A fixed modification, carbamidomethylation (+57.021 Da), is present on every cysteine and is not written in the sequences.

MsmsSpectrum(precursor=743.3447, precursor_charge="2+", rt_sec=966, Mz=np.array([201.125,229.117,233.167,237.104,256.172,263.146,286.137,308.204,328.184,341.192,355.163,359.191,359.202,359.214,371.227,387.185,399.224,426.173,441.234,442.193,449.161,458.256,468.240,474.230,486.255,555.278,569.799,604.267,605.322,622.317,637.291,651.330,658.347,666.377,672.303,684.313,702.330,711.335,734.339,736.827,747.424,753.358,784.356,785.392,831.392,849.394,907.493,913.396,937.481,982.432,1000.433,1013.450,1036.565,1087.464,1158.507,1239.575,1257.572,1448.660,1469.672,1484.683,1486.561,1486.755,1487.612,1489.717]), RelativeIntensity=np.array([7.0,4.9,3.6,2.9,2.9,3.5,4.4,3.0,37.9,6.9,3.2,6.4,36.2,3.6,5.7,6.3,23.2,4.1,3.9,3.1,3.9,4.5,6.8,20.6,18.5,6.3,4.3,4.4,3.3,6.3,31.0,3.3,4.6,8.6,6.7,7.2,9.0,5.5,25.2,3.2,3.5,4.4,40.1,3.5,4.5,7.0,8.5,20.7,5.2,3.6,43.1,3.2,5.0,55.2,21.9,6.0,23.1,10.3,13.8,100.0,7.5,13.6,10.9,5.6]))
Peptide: LDVASSEFYDPSR
How sure: high, 99%
Modified residues: none
Chemical formula: C65H96N16O24
Monoisotopic mass: 1484.6783 Da
Cleavages seen: 9 of 12
Source protein: Enolase (eno, A0AAX0WI26)
Organism: Akkermansia muciniphila
Observed mass: 1484.675 Da
Interpreted peaks: y3 (359.20), y4 (474.23), y5 (637.29), y6 (784.36), y7 (913.40), y8 (1000.43), y9 (1087.46), y10 (1158.51), y11 (1257.57), b2 (229.12), b3 (328.18), b4 (399.22), b5 (486.26), b7 (702.33), b8 (849.39), y3-H2O (341.19), y8-H2O (982.43), y11-H2O (1239.58), b5-H2O (468.24), b6-H2O (555.28), b7-H2O (684.31), b8-H2O (831.39), a2 (201.13), a4 (371.23), a5 (458.26), prec-H2O^2 (734.34), DVA internal (286.14)

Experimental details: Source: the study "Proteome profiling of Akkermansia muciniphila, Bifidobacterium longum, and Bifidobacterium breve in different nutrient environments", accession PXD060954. This sample is of Akkermansia muciniphila ATCC BAA-835 origin. Sample conditions: strain: ATCC BAA-835; treatment: monoculture; medium: BHI base medium; material: cell pellet; time: 24 h. Cleaved with trypsin. The measurements were made on timsTOF Pro.